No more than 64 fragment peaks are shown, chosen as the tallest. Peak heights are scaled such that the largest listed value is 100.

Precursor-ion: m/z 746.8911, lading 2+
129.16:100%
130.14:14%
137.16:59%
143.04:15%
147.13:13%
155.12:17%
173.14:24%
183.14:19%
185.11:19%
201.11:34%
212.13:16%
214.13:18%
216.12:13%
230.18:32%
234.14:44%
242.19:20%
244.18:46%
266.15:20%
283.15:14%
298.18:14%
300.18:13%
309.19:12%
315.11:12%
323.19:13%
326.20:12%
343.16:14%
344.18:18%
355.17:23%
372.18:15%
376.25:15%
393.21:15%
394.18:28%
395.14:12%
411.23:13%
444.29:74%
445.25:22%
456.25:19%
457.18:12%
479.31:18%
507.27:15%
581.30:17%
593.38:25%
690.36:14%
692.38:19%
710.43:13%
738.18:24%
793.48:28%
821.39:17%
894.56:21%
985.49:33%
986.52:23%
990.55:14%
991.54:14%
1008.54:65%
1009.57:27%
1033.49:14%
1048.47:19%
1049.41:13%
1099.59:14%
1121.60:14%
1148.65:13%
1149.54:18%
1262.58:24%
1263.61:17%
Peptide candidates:
* EAGNINTSLHTLGR[+10.0083], probability 0.99
Modifications: a heavy SILAC label on R14 | Formula: C55[13C]6H103N17[15N]4O22 | Cleavages seen: 9 of 13 | Protein match: Kinesin-like protein KIF20A (KIF20A, O95235) | Location: 426-439 | Stretches of unproven order: E1-A2, G3-N4, S8-L9, T11-L12
Marked peaks: 173.14 is a2; 183.14 is b2-H2O; 185.11 is y1; 201.11 is b2; 230.18 is a3; 242.19 is y2; 344.18 is a4; 355.17 is b4-NH3 or y3; 372.18 is b4; 456.25 is y4; 581.30 is b6-H2O; 593.38 is y5; 738.18 is p-H2O 2+; 793.48 is y7; 894.56 is y8; 990.55 is y9-H2O; 1008.54 is y9; 1009.57 is y9 iso1; 1121.60 is y10

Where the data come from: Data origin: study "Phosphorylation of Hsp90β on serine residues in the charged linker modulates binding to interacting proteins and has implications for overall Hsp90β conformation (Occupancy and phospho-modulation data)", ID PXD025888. Sample from Homo sapiens. Run on Orbitrap Fusion. Fragment m/z values are accurate only to about 0.5.